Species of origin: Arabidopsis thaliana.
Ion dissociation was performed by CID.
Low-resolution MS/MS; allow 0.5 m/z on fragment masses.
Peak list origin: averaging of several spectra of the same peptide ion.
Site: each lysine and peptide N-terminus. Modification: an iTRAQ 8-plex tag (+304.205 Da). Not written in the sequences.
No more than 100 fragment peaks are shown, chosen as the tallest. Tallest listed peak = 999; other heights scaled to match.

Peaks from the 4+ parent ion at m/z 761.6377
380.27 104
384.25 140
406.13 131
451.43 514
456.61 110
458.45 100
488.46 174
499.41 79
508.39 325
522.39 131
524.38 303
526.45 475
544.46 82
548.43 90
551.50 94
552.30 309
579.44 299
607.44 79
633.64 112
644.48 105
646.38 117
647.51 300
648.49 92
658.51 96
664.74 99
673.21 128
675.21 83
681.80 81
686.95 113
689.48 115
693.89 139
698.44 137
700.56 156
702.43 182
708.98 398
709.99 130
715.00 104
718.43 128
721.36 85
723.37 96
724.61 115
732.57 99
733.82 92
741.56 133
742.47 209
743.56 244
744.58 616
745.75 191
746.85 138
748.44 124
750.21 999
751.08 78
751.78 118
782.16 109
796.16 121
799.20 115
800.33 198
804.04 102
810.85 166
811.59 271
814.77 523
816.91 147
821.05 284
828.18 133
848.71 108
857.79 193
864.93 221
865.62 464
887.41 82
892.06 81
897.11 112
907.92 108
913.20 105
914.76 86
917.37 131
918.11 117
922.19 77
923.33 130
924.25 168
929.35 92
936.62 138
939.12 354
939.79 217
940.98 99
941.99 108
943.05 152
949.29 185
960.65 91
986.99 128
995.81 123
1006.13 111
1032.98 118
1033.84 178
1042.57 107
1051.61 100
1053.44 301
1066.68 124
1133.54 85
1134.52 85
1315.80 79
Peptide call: DFMIQGGDFTEGNGTGGISIYGAK
Confidence: high
Alternatives: none in contention
Share of listed intensity explained: 26%
Protein: Peptidyl-prolyl cis-trans isomerase CYP20-3, chloroplastic (CYP20-3, P34791)
Location: 150-173
Organism: Arabidopsis thaliana
Fragment assignments:
* 451.43 = y1
* 522.39 = y2
* 579.44 = y3
* 698.44 = b3
* 708.98 = b10²⁺
* 721.36 = y12²⁺
* 742.47 = y4
* 750.21 = y13²⁺
* 811.59 = b4
* 814.77 = y14²⁺
* 864.93 = y15²⁺
* 887.41 = b14²⁺
* 1051.61 = b18²⁺
* 1053.44 = b7 or y19²⁺
* 1315.80 = b9